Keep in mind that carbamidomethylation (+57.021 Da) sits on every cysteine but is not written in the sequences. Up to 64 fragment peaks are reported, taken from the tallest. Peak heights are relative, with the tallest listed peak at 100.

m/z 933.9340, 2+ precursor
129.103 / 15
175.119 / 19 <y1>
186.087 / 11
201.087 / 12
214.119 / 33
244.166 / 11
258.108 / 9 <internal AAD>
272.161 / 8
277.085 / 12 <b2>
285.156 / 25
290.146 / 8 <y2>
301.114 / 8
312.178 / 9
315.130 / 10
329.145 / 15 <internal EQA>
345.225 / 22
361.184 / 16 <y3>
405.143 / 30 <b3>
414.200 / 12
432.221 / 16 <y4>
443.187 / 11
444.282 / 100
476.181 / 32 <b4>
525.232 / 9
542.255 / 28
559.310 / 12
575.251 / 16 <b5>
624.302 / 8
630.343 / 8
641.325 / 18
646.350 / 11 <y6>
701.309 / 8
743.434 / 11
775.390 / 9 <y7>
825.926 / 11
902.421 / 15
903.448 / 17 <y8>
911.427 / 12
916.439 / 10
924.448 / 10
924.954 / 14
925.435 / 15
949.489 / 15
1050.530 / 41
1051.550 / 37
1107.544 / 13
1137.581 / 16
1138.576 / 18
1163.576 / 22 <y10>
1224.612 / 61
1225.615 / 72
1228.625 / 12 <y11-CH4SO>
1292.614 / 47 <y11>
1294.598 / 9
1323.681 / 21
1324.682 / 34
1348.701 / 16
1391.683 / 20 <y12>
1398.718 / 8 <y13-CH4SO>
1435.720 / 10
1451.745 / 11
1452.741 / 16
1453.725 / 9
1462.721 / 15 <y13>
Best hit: M[Oxidation]EQAVELM[Oxidation]QETLAADR
Estimated confidence: 99%
Monoisotopic mass: 1865.8499 Da | Precursor mass error: +1.9 ppm | Explained intensity: 28% | Backbone bonds with an ion: 12 of 15 | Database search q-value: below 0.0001 | Observed mass: 1865.853 Da | Residues the ladder does not order: M1-E2, L7-M8, T11-L12

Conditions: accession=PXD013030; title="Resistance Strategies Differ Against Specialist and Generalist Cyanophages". Sample conditions: organism: Synechococcus; treatment: cyanophage infection. Proteins were cut into peptides with trypsin. The spectra come from Q Exactive, and fragmentation was by HCD.